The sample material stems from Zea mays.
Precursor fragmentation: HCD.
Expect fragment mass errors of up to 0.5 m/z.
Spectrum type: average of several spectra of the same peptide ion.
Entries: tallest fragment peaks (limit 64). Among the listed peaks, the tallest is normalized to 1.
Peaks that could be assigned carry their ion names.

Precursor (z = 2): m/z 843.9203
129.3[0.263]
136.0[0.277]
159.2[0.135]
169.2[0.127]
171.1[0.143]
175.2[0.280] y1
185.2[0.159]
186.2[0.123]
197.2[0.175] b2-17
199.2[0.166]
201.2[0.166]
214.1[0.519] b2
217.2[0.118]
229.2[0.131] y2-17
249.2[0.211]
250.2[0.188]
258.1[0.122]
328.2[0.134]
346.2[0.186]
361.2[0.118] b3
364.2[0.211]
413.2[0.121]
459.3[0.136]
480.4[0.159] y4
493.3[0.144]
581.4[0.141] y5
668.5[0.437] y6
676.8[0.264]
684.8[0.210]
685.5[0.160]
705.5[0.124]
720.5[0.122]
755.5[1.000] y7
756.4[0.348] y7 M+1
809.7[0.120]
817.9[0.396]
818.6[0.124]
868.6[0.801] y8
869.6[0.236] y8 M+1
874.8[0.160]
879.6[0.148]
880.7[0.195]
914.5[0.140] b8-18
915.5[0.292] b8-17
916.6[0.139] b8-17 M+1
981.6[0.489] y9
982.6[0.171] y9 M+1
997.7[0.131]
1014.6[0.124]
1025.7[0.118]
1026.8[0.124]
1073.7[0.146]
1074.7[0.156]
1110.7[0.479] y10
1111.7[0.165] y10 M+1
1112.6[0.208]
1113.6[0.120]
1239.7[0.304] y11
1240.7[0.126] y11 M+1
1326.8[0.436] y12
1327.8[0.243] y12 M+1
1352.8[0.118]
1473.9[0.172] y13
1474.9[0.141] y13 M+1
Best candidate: VNFSEELLSSTSFAR, secure
Modifications: none
Calculated monoisotopic mass: 1685.8261 Da
Intensity explained: 54%
Cleavages seen: 11 of 14